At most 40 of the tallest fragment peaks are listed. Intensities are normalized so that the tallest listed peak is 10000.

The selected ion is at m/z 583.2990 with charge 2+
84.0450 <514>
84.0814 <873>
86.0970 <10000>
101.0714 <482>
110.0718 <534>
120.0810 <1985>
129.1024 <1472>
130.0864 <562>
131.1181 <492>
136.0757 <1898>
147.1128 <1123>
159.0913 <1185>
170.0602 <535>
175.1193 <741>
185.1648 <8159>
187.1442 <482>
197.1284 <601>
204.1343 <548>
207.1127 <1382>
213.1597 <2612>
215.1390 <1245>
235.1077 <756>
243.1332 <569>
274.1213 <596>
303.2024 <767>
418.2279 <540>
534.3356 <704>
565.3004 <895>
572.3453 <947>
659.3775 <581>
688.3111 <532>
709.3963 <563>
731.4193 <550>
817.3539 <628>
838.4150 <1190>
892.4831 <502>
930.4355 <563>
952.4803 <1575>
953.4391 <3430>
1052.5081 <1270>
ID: IVDSWFDVGK
Assignment confidence: confident
PTMs: none; Chemical formula: C55H80N12O16; Share of listed intensity explained: 68%; Bond coverage: 8 of 9; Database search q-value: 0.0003; Neutral mass: 1164.583 Da; Stretches of unproven order: S4-W5
Fragment assignments: 147.1128 -> y1, 204.1343 -> y2, 303.2024 -> y3, 418.2279 -> y4, 565.3004 -> y5, 838.4150 -> y7, 953.4391 -> y8, 1052.5081 -> y9, 213.1597 -> b2, 129.1024 -> y1-H2O, 130.0864 -> y1-NH3, 185.1648 -> a2, 274.1213 -> internal SW, 84.0814 -> imm K-NH3, 86.0970 -> imm L/I, 120.0810 -> imm F, 159.0913 -> imm W

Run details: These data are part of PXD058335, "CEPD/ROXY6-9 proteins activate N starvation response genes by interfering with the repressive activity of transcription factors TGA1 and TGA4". Taxonomy: Arabidopsis thaliana. Protease used: trypsin. Instrument used: Q Exactive HF. The software merged each recognised isotope cluster into one peak at charge 1.